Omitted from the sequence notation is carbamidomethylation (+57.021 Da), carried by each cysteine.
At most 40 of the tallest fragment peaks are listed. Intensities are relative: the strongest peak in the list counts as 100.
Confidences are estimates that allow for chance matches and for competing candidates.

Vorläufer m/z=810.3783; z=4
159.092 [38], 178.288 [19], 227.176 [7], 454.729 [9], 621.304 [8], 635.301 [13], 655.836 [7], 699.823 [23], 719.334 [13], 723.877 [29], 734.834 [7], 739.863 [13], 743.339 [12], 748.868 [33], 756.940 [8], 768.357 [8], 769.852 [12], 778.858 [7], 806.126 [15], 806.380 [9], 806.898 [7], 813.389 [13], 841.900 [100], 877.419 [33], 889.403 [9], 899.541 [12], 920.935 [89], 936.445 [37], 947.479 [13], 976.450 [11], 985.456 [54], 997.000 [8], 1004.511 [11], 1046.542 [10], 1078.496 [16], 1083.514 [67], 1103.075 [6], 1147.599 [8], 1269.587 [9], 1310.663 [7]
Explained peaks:
947.48	y8+
1046.54	y9+
1147.60	y10+
1310.66	y11+
655.84	y11++
748.87	y13++
813.39	y14++
841.90	y15++
877.42	y16++
920.94	y17++
985.46	y18++
1078.50	y19++
719.33	y19+++
768.36	y20+++
936.45	b10+
1083.51	b11+
1269.59	b12+
635.30	b12++
699.82	b13++
743.34	b14++
778.86	b15++
739.86	y13-H2O++
976.45	y18-H2O++
769.85	b15-H2O++
806.13	prec-NH3++++
159.09	Imm-W
806.38	prec-NH3++++ iso1
Top candidate: AAGEKPEN[-17.0265]GVFWESAGEGEYTVADITKEDR (0.35) or something unlisted (0.65)
Neutral mass: 3237.484 Da

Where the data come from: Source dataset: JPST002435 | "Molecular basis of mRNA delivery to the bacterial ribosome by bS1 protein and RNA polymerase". The biological source of the sample is Escherichia coli. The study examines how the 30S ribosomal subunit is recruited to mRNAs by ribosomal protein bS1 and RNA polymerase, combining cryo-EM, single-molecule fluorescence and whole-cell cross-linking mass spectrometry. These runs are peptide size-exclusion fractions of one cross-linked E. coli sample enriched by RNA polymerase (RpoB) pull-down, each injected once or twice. Sample details: fraction: peptide SEC fraction 7. Enzyme used for proteolysis: trypsin. Recorded with HCD fragmentation (instrument: Orbitrap Fusion Lumos).